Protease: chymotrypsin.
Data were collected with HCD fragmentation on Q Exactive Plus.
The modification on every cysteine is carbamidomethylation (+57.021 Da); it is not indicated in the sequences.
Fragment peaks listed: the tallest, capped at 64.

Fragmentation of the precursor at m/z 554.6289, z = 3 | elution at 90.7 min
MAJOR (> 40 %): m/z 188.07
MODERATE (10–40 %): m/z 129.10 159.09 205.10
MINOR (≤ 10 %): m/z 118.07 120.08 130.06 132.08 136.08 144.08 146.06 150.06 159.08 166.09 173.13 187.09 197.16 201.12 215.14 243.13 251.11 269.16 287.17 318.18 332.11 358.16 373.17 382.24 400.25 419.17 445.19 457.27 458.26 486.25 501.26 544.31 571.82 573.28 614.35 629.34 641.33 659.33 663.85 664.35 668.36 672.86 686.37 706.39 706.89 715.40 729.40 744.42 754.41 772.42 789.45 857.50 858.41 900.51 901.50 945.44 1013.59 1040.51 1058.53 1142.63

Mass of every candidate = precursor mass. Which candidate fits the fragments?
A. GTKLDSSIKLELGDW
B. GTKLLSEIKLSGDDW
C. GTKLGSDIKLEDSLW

C. Series b and y, matched ions: 5 for A, 5 for B and 16 for C.

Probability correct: 99%
Fragment assignments:
205.10 y1
159.09 immonium W
400.25 b4
772.42 b8
382.24 b4-H2O
659.33 b7
900.51 b9
571.82 b11^2
269.16 b3-H2O
287.17 b3
629.34 b12^2
663.85 b13-H2O^2
486.25 int(KLED)
672.86 b13^2
318.18 y2
457.27 b5
187.09 y1-H2O
754.41 b8-H2O
1013.59 b10
358.16 int(LED)
664.35 b13-NH3^2
445.19 int(LEDS)
373.17 int(LGSD)
744.42 a8
1142.63 b11
729.40 b14^2
544.31 b6
159.08 b2
332.11 int(EDS)